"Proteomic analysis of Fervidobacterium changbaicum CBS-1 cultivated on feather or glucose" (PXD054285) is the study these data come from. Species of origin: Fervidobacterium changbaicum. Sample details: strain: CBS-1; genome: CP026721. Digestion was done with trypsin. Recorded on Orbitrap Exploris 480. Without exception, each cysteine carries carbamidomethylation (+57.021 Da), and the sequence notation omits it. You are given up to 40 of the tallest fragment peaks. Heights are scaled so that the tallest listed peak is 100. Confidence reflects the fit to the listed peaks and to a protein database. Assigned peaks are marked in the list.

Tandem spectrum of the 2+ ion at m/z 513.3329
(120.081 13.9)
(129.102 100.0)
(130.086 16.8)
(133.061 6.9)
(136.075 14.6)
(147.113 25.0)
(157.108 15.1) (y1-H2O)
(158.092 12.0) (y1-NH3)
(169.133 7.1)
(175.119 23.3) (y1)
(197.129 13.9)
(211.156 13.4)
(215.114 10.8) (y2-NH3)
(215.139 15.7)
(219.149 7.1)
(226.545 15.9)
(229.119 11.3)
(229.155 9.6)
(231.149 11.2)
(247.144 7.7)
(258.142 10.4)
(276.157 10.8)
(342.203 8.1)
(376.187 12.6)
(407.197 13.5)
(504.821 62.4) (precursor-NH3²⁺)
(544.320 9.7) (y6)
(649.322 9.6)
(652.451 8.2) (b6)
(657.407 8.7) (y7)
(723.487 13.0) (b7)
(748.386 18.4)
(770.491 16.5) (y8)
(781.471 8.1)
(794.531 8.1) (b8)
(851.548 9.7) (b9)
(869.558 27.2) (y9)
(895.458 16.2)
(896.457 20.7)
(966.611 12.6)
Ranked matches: {"RVIILGAAGR": "confident, 99%"}
Modified residues: none
Precursor mass error: +0.7 ppm
Share of listed intensity explained: 34%
Bond coverage: 8 of 9
Protein's organism: Fervidobacterium changbaicum
Observed mass: 1024.651 Da
Order taken from the database: L5-G6